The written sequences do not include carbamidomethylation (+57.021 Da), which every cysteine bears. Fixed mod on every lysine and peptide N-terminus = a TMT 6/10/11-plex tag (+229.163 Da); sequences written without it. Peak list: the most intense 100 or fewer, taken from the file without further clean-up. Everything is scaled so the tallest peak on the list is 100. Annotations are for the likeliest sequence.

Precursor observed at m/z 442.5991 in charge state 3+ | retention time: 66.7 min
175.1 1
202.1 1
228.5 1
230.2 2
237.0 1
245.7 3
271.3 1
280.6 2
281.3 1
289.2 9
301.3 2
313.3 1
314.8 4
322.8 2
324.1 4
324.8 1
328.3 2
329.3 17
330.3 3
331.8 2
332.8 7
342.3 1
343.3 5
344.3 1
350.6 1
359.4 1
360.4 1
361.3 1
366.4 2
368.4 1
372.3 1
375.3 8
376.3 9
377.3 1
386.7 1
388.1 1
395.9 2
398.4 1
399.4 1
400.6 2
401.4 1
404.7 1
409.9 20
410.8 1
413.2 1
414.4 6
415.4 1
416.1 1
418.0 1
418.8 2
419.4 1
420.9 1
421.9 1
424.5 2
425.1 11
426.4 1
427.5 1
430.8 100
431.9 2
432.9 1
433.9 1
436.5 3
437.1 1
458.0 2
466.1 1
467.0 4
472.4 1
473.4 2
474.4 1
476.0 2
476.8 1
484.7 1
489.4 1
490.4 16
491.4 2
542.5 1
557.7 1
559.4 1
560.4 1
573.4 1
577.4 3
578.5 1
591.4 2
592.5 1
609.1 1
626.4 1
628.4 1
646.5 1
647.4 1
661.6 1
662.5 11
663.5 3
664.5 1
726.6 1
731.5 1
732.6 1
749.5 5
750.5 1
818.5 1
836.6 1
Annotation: 376.3 -> y1 +K, 577.4 -> y3 +SN, 289.2 -> y3²⁺, 332.8 -> y4²⁺ +S, 343.3 -> b1 +L, 662.5 -> b4 +FTA, 749.5 -> b5 +S, 375.3 -> b5²⁺, 322.8 -> b4-H2O²⁺, 467.0 -> b7-H2O²⁺, 409.9 -> b6-H2O²⁺ or y6-H2O²⁺, 490.4 -> y2 or b2, 377.3 -> y1+i, 578.5 -> y3+i, 663.5 -> b4+i, 750.5 -> b5+i
Proposed peptides:
1) LFTASSNK (prob. 99%)
Formula: C54[13C]8H102N12[15N]2O17; Precursor error: -0.1 ppm

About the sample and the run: The sample derives from Synechococcus elongatus PCC 7942 = FACHB-805. Pellet and supernatant proteins chloroform-methanol extracted, trypsin digested, TMT labelled and fractionated; nano C18 Reprosil column, 180 min ACN gradient, Orbitrap Fusion Lumos DDA top20 HCD. Recorded for this sample: strain: PCC 7942; time: dusk; extract: insoluble pellet fraction. Digestion: trypsin. Setup: Orbitrap Fusion Lumos, CID. Expect fragment mass errors of up to 0.5 m/z.